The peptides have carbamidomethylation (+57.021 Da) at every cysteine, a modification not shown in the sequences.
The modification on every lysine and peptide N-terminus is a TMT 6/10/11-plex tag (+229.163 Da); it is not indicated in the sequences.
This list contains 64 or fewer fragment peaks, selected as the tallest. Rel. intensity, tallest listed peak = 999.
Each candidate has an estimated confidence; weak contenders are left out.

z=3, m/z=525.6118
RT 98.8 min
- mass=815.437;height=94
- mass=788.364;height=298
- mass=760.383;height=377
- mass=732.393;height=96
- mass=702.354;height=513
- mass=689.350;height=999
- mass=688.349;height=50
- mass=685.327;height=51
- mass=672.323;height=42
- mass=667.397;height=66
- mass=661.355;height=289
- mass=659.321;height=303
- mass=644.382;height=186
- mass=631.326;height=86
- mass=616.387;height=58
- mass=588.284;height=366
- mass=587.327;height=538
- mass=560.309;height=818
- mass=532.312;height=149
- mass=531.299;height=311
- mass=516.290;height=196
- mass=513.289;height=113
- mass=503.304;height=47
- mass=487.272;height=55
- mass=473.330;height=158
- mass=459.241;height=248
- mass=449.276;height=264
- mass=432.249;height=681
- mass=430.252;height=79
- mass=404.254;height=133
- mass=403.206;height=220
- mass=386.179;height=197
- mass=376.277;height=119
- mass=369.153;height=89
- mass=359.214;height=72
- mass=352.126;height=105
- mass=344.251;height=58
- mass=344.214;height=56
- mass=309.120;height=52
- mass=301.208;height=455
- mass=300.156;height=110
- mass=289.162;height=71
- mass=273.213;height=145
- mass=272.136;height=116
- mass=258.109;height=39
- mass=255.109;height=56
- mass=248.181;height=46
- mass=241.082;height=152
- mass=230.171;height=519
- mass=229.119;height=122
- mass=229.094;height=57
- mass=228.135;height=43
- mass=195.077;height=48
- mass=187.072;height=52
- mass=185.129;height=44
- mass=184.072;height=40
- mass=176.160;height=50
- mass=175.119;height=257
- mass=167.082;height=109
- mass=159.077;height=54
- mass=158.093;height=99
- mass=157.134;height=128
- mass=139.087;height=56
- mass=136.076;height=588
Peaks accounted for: 175.119 [y1 +R], 289.162 [y2 +N], 403.206 [y3 +N], 516.290 [y4 +I], 587.327 [y5 +A], 702.354 [y6 +D], 815.437 [y7 +I], 301.208 [b1 +A], 432.249 [b2 +M], 560.309 [b3 +Q], 689.350 [b4 +E], 760.383 [b5 +A], 158.093 [y1-NH3], 272.136 [y2-NH3], 386.179 [y3-NH3], 685.327 [y6-NH3], 672.323 [b4-NH3], 273.213 [a1], 404.254 [a2], 532.312 [a3], 661.355 [a4], 732.393 [a5], 157.134 [int AI-CO], 159.077 [int DA-CO], 185.129 [int AI], 187.072 [int DA], 228.135 [int IN], 229.094 [int NN], 229.119 [int ID], 258.109 [int QE], 300.156 [int AID], 230.171 [tag ion]
Peptide: AMQEAIDAINNR (0.99)
Calculated monoisotopic mass: 1573.8085 Da
Intensity explained: 64%
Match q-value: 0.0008
Source protein: Kinesin-like protein KIF21B (Kif21b, Q9QXL1)
Residues: 441-452
Species: Mus musculus
Measured neutral mass: 1573.814 Da

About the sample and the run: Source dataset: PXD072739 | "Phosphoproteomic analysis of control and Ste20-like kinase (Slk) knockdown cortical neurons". Sampled organism(s): Mus musculus. The peptides come from proteins digested with trypsin. Run on Q Exactive, fragmented with HCD.